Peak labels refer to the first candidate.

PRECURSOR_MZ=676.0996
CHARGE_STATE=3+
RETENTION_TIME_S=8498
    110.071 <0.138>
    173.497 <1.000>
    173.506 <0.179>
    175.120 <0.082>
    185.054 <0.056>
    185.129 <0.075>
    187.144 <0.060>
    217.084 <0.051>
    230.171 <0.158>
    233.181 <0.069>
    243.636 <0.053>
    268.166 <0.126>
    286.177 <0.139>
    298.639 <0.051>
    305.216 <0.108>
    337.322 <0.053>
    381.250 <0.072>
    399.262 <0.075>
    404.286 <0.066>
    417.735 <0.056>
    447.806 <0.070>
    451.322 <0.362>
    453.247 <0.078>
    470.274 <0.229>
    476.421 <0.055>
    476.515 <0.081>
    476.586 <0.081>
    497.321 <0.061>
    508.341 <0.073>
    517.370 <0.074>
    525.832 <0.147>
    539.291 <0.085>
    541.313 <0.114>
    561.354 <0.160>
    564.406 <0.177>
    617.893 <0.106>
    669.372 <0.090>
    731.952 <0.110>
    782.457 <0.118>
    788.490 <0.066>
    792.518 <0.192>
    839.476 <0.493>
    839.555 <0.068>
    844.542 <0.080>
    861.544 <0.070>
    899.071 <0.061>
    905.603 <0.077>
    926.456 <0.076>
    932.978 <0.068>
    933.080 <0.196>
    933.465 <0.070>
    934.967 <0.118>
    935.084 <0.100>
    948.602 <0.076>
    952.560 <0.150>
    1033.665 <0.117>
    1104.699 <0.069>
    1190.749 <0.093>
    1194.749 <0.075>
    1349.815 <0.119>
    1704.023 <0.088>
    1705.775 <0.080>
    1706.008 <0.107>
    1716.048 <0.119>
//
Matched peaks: 451.322 [y(1)], 564.406 [y(2)], 792.518 [y(4)], 905.603 [y(5)], 1033.665 [y(7)], 1104.699 [y(8)], 497.321 [b(4)++], 525.832 [b(5)++], 561.354 [b(6)++], 617.893 [b(7)++], 1349.815 [b(8)], 731.952 [b(9)++], 788.490 [b(10)++], 305.216 [tag ion]
Interpretation: [TMTpro]-K[TMTpro]NAAGALDLLK[TMTpro] [confident]
Mods: a TMTpro tag on the N-terminus, a TMTpro tag on K1 and a TMTpro tag on K11
Calculated mass: 2025.2768 Da
Precursor error: +0.1 ppm
Explained intensity: 24%
Bond coverage: 8 of 10
From protein: Transcription elongation factor A protein 1 (Tcea1, P10711)
Taxon: Mus musculus
Neutral mass: 2025.277 Da
Stretches of unproven order: K1-A3

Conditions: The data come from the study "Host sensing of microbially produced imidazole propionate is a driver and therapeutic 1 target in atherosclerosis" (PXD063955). Sample source (organism): Mus musculus. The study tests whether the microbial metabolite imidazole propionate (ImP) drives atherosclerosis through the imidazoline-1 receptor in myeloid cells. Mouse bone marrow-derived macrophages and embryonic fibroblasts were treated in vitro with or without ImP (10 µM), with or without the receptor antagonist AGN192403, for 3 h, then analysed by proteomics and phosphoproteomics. Enzyme used for proteolysis: trypsin. Data were collected with HCD fragmentation on Orbitrap Fusion.